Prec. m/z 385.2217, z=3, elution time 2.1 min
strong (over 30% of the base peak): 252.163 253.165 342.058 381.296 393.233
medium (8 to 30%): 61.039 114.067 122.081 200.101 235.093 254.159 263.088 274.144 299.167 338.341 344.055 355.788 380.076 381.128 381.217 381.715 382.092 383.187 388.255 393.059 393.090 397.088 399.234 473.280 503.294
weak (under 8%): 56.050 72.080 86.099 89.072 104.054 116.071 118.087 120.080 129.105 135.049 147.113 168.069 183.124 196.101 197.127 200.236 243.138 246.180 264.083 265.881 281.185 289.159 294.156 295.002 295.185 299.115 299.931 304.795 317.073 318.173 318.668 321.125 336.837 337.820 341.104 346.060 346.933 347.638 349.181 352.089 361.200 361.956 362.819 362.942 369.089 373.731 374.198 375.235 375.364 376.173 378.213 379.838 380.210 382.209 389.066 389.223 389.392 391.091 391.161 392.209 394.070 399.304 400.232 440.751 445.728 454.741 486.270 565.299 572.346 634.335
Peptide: RVHPVSTMVK
Conf.: probable
Other contenders: -
Mods: none
Formula: C50H88N16O13S
Monoisotopic mass: 1152.6437 Da
Precursor error: -0.4 ppm
Explained intensity: 12%
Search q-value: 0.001
Protein match: L-lactate dehydrogenase (LDHC, A0A5F5PIH4)
Residues: 269-278
Species: Equus caballus
Order not shown by the fragments: R1-H3, P4-V5, S6-T7
Assigned peaks: 393.233 b3, 381.217 y7 2+, 274.144 y5-H2O 2+, 104.054 imm. M, 246.180 y2, 454.741 b8 2+, 72.080 imm. V, 295.185 b5 2+, 565.299 y5, 380.210 b7-H2O 2+, 445.728 b8-H2O 2+, 147.113 y1, 120.080 b2-NH3 2+, 389.223 b7 2+

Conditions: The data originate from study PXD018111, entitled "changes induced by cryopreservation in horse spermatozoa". The biological material was derived from Equus caballus. Sample conditions: material: spermatozoa; method: UHPLC-Q-TOF MS/MS, positive mode. Peptides were produced with trypsin as the protease. Method used for fragmentation: CID.